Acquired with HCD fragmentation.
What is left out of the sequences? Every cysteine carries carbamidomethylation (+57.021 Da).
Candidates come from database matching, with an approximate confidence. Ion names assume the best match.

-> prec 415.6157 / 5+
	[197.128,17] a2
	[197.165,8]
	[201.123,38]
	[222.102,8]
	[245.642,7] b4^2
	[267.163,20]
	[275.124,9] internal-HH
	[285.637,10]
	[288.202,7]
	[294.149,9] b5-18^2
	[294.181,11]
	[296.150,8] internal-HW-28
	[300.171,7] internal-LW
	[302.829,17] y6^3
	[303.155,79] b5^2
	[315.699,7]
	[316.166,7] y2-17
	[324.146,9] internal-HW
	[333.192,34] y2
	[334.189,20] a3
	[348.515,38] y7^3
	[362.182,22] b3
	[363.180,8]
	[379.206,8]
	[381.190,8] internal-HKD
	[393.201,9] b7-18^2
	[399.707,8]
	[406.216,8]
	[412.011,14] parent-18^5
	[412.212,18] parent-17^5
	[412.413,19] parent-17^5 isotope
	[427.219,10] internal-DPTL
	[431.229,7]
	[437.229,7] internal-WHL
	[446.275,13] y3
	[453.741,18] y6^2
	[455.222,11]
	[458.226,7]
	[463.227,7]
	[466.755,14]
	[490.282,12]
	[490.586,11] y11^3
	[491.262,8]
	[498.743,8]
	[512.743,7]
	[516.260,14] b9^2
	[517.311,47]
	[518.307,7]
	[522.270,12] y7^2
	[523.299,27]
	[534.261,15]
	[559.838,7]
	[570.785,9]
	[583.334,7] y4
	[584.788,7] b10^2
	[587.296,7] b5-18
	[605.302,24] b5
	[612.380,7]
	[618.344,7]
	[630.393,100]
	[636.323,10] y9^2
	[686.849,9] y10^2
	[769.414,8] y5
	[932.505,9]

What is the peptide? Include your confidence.
(-17.03)-QLHKDPTLDHHWHLWK
Match confidence: 99%
Also possible: n/a

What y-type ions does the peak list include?
y2, y3, y4, y5, y6, y7, y9, y10 and y11.